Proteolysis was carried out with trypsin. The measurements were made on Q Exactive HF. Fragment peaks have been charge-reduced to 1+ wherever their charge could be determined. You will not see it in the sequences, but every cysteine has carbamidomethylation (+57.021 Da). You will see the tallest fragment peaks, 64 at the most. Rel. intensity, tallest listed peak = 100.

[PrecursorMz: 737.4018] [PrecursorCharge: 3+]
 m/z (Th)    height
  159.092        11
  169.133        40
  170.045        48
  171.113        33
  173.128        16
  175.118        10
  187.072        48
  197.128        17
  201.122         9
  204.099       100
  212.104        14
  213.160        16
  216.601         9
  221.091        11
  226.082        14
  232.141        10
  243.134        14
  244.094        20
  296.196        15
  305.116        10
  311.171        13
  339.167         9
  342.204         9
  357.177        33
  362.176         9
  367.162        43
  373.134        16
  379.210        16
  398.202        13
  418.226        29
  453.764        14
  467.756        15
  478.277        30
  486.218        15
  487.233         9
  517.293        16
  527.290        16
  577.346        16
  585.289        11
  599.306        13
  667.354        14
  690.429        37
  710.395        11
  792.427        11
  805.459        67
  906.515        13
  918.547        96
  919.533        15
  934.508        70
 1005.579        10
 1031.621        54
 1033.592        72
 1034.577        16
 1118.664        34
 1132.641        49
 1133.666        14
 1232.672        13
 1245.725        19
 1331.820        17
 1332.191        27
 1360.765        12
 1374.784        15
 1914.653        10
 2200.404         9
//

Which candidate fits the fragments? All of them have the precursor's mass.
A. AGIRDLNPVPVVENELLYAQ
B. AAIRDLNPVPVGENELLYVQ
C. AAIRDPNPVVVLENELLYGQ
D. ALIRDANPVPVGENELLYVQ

Which one? C, AAIRDPNPVVVLENELLYGQ. b and y ions matched in the spectrum: 4 for A, 2 for B, 12 for C and 0 for D.

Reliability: very high, 99%
Annotated peaks: 187.072 (y2-NH3) | 204.099 (y2) | 296.196 (internal-PVV) | 311.171 (internal-NPV) | 339.167 (internal-LEN-H2O) | 342.204 (internal-VLE) | 357.177 (internal-LEN) | 367.162 (y3) | 373.134 (internal-ENE) | 418.226 (b8^2+) | 467.756 (b9^2+) | 486.218 (internal-LENE) | 517.293 (b10^2+) | 527.290 (b5) | 906.515 (a9) | 934.508 (b9) | 1005.579 (a10) | 1033.592 (b10) | 1034.577 (y18^2+) | 1132.641 (b11) | 1245.725 (b12) | 1374.784 (b13)